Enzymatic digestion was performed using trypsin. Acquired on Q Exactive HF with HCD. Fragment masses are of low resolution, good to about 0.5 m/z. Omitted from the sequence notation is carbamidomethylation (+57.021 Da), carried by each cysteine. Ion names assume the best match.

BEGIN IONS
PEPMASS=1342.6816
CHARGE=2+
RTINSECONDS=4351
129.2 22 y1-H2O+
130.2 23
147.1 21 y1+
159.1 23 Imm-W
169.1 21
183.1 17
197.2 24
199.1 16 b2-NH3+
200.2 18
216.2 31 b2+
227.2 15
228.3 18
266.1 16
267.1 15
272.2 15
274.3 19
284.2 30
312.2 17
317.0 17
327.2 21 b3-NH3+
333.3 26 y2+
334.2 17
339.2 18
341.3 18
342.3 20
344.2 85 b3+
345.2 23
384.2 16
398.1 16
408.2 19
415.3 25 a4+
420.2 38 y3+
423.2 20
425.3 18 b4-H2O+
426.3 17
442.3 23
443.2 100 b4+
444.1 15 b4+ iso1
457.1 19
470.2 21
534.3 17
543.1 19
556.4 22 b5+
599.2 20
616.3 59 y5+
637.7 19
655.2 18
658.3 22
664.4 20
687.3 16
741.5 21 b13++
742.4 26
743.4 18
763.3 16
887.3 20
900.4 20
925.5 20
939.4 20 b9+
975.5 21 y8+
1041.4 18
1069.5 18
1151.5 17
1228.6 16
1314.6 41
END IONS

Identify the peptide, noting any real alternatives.
SQQVIVQGVHELYDLEETPVSWK - 99%

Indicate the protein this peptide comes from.
Zinc-regulated GTPase metalloprotein activator 1E (ZNG1E, Q5RIA9), residues 326 to 348 (other genes whose proteins hold it: 3).